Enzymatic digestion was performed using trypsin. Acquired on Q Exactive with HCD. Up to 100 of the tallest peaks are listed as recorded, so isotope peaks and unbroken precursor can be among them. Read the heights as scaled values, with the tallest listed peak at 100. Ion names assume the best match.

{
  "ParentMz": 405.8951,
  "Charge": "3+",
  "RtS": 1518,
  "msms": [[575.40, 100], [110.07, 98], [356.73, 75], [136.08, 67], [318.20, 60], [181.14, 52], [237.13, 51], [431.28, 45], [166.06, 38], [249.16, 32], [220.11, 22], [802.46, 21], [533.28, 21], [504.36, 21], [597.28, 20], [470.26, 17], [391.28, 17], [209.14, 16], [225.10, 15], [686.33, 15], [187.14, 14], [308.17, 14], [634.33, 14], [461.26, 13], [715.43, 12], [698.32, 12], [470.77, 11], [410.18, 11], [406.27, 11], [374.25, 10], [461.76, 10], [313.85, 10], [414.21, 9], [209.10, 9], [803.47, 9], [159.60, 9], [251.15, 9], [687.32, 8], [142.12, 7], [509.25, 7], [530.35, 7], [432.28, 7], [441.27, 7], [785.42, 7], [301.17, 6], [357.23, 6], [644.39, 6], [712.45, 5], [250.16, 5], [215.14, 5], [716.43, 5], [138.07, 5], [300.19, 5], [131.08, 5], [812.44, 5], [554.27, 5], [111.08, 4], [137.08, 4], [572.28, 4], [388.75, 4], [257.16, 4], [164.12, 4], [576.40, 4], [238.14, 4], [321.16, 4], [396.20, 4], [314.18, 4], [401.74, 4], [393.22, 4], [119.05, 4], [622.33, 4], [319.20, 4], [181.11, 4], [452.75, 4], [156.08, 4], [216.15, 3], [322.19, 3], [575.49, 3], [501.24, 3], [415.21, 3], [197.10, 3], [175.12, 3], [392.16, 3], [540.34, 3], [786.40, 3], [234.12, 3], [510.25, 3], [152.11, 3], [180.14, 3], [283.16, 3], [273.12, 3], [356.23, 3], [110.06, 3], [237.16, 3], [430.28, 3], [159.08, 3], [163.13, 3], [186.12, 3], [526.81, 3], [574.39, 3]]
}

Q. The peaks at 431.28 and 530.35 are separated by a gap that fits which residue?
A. Between the peaks lies a gap of 99.07, matching valine (V), for which the residue mass is 99.07.

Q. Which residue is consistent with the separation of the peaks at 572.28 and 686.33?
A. The match is asparagine (N): gap 114.05, residue mass 114.04.

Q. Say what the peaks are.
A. 181.14 -> y1+ +R[+6.0201]; 318.20 -> y2+ +H; 159.60 -> y2++; 431.28 -> y3+ +L; 216.15 -> y3++; 530.35 -> y4+ +V; 644.39 -> y5+ +N; 715.43 -> y6+ +A; 802.46 -> y7+ +S; 401.74 -> y7++; 470.26 -> y8++ +H; 313.85 -> y8+++; 526.81 -> y9++ +I; 414.21 -> b3+ +YIH; 501.24 -> b4+ +S; 572.28 -> b5+ +A; 686.33 -> b6+ +N; 163.13 -> y1-H2O+; 300.19 -> y2-H2O+; 301.17 -> y2-NH3+; 257.16 -> y4-NH3++; 393.22 -> y7-NH3++; 461.26 -> y8-H2O++; 396.20 -> b3-H2O+; 554.27 -> b5-H2O+; 249.16 -> a2+; 131.08 -> int. SA-CO; 159.08 -> int. SA; 197.10 -> int. HS-CO; 225.10 -> int. HS; 251.15 -> int. IH; 273.12 -> int. SAN; 410.18 -> int. HSAN; 110.07 -> imm H; 136.08 -> imm Y; 111.08 -> imm H M+1; 137.08 -> imm Y M+1; 250.16 -> a2+ M+1; 314.18 -> y8+++ M+1; 319.20 -> y2+ M+1; 415.21 -> b3+ M+1; 432.28 -> y3+ M+1; 461.76 -> y8-H2O++ M+1; 470.77 -> y8++ M+1; 716.43 -> y6+ M+1; 803.47 -> y7+ M+1

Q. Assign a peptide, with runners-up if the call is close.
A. YIHSANVLHR[+6.0201] (0.99)